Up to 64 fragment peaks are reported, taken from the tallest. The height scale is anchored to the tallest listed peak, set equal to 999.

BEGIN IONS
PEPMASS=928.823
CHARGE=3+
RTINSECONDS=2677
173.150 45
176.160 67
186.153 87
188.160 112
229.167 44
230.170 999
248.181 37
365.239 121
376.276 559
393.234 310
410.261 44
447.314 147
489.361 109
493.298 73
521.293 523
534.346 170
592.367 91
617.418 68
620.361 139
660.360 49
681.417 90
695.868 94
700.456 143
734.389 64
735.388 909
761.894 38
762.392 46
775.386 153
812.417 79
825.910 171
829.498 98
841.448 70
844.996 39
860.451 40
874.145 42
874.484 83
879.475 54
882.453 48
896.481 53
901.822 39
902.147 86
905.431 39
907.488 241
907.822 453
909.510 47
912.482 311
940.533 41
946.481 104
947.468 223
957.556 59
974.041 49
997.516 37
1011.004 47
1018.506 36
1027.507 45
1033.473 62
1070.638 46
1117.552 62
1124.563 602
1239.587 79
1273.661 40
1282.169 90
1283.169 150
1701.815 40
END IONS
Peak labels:
230.170 tag ion
376.276 y1
489.361 y2
617.418 y3
660.360 b3
695.868 b7^2
700.456 y4-CH4SO
775.386 b4
825.910 b9^2
829.498 y5-CH4SO
882.453 b10^2
907.488 precursor-CH4SO^3
907.822 precursor-CH4SO^3 13C
946.481 b11^2
957.556 y6-CH4SO
1011.004 b12^2
1033.473 b6
1070.638 y7-CH4SO
Top candidate: [+229.1629]-AMK[+100.0160]DEEK[+229.1629]MELQEM[+15.9949]QLK[+229.1629]
Confidence: tentative, 50%
Alternative assignments: another sequence or form, tentative, 50%

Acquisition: The sample was obtained from Mus musculus. Experimental condition: strain: C57BL/6 background; material: tibialis anterior muscle; health: mixed: healthy and Duchenne muscular dystrophy models; time: 16 weeks of age; multiplexed genotypes: wild type, mdx, mdx52 (3 mice each); fraction: IEF fraction 29. Proteins were subjected to digestion with trypsin. Instrument and fragmentation method: Q Exactive, HCD.